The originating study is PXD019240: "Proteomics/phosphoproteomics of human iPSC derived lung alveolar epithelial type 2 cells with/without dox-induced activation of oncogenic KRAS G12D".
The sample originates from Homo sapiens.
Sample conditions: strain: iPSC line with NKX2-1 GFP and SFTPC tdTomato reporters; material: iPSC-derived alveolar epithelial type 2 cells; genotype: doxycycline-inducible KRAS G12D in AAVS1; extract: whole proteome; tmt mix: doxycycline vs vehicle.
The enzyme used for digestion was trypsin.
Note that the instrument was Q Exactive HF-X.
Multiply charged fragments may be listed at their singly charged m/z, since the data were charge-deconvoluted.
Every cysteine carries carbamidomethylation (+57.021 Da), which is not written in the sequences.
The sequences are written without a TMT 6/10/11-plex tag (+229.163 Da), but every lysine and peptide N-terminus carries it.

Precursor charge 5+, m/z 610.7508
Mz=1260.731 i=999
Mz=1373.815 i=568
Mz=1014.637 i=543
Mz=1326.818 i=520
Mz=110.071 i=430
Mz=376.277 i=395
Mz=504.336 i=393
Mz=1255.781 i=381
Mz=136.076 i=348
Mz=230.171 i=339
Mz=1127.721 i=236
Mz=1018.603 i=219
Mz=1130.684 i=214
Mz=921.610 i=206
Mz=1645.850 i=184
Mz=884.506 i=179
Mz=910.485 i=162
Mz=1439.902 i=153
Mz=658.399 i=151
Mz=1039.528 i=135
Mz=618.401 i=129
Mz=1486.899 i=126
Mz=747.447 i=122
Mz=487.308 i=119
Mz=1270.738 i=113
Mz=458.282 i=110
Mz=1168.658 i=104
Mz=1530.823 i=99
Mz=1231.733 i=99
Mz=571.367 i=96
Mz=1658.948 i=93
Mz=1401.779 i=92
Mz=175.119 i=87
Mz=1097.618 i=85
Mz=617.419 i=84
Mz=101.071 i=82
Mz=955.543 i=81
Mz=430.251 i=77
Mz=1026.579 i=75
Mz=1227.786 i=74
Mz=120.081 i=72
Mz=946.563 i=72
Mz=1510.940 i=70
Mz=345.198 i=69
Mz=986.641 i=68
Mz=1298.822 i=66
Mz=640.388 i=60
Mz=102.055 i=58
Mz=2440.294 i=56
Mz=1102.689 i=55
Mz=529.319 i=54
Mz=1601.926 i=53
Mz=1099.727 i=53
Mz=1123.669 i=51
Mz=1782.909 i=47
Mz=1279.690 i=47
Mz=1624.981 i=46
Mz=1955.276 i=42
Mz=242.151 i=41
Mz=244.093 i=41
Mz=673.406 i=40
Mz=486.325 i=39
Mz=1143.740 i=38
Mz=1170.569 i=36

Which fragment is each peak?
376.277 y1; 618.401 y3; 747.447 y4; 884.506 y5; 955.543 y6; 1026.579 y7; 1097.618 y8; 1168.658 y9; 430.251 b2; 529.319 b3; 1014.637 b5; 1127.721 b6; 1255.781 b7; 1326.818 b8; 1439.902 b9; 1510.940 b10; 1624.981 b11; 487.308 y2-18; 1279.690 y10-17; 986.641 a5; 1099.727 a6; 1227.786 a7; 1298.822 a8; 101.071 Q immonium; 102.055 E immonium; 110.071 H immonium; 230.171 whole tag

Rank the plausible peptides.
AEVQKLQALANEQAAAAHELEK [99%]